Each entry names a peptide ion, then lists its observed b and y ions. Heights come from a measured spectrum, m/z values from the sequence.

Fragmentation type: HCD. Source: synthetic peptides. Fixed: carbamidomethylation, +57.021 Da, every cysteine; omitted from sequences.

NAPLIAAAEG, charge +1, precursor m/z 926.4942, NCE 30
[186.087, 140](b2) [283.140, 750](b3) [396.224, 1000](b4) [509.308, 630](b5) [580.345, 570](b6)
[651.382, 440](b7) [722.420, 310](b8) [741.414, 270](y8)

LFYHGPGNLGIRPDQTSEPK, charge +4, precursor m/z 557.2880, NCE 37
[147.113, 170](y1) [244.166, 1000](y2) [261.160, 60](b2) [460.240, 50](y4) [561.288, 80](y5)
[585.809, 50](y10^2) [601.643, 140](y17^3) [614.320, 350](y11^2) [618.303, 70](b5) [655.997, 20](y18^3)
[670.862, 70](y12^2) [689.346, 60](y6) [705.020, 20](y19^3) [727.884, 20](y13^2) [756.394, 40](y14^2)
[769.399, 30](b14^2) [772.378, 70](b7) [804.921, 110](y15^2) [833.428, 280](b15^2) [886.421, 160](b8)
[901.426, 50](y8) [901.961, 30](y17^2) [1040.516, 10](b19^2) [1057.527, 10](y9) [1227.633, 10](y11)

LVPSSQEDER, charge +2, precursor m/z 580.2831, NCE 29
[175.119, 20](y1) [213.160, 70](b2) [304.162, 120](y2) [419.188, 10](y3) [474.207, 1000](y8^2)
[523.741, 10](y9^2) [548.231, 20](y4) [676.290, 20](y5) [763.322, 120](y6) [850.354, 140](y7)
[947.406, 360](y8)

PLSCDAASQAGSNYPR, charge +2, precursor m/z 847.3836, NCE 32
[175.119, 107](y1) [211.144, 400](b2) [272.172, 253](y2) [298.176, 253](b3) [435.235, 120](y3)
[458.207, 80](b4) [549.278, 53](y4) [573.234, 293](b5) [636.310, 80](y5) [644.271, 80](b6)
[693.331, 427](y6) [715.308, 93](b7) [764.369, 440](y7) [892.427, 307](y8) [930.399, 13](b9)
[979.459, 920](y9) [1001.436, 27](b10) [1050.496, 707](y10) [1121.533, 626](y11) [1236.560, 400](y12)
[1396.591, 360](y13) [1483.623, 1000](y14) [1596.707, 147](y15)

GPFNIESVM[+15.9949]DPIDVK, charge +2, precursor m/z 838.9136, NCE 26
[147.113, 291](y1) [155.081, 326](b2) [246.181, 546](y2) [302.150, 279](b3) [361.208, 349](y3)
[416.193, 512](b4) [474.292, 35](y4) [529.277, 593](b5) [571.345, 1000](y5) [631.321, 35](y11^2)
[658.320, 244](b6) [686.372, 221](y6) [688.342, 35](y12^2) [745.352, 70](b7) [761.877, 35](y13^2)
[810.403, 93](y14^2) [833.407, 442](y7) [844.420, 105](b8) [932.476, 221](y8) [991.455, 47](b9)
[1019.508, 663](y9) [1106.482, 209](b10) [1148.550, 988](y10) [1261.634, 244](y11) [1316.619, 35](b12)
[1375.677, 174](y12) [1431.646, 128](b13) [1522.746, 70](y13) [1530.714, 47](b14)